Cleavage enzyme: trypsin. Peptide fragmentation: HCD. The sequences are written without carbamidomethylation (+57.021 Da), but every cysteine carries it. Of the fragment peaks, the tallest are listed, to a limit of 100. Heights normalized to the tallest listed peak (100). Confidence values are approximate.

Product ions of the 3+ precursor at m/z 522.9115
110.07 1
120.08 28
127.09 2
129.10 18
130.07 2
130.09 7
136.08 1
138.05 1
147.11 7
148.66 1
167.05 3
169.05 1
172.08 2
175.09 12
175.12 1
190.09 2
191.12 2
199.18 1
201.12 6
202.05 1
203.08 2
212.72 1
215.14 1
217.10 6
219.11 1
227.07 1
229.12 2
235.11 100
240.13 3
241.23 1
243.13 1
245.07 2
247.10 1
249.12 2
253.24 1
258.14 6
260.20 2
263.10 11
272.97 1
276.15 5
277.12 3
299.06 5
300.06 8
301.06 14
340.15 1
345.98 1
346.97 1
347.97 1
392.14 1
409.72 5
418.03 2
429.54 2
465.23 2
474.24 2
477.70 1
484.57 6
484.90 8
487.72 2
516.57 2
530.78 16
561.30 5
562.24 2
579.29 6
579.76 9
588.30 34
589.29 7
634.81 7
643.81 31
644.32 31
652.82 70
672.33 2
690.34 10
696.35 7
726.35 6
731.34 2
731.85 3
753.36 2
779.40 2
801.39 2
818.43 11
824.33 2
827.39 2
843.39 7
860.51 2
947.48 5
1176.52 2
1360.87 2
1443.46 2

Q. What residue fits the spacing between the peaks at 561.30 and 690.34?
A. Gap: 129.04 | Match: glutamate (E) | Residue mass: 129.04

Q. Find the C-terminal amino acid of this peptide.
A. The residue is lysine (K).

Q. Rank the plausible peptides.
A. N(deam)FEDLEKEREEK
Probability correct: 99%
Alternatives: none

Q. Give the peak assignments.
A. 120.08 = Imm-F, 129.10 = y1-H2O, 130.09 = y1-NH3, 147.11 = y1, 201.12 = int(DL-CO), 215.14 = int(LE-CO), 227.07 = int(ED-H2O), 229.12 = int(DL), 235.11 = a2, 243.13 = int(LE), 245.07 = int(ED), 249.12 = int(FE-CO), 258.14 = y2-H2O, 263.10 = b2, 276.15 = y2, 277.12 = int(FE), 392.14 = b3, 409.72 = y6²⁺, 465.23 = y7-H2O²⁺, 474.24 = y7²⁺, 484.57 = y11³⁺, 484.90 = y11³⁺ iso1, 530.78 = y8²⁺, 561.30 = y4, 579.29 = y9-H2O²⁺, 588.30 = y9²⁺, 643.81 = y10-H2O²⁺, 644.32 = y10-H2O²⁺ iso1, 652.82 = y10²⁺, 672.33 = y5-H2O, 690.34 = y5, 726.35 = y11²⁺, 818.43 = y6, 947.48 = y7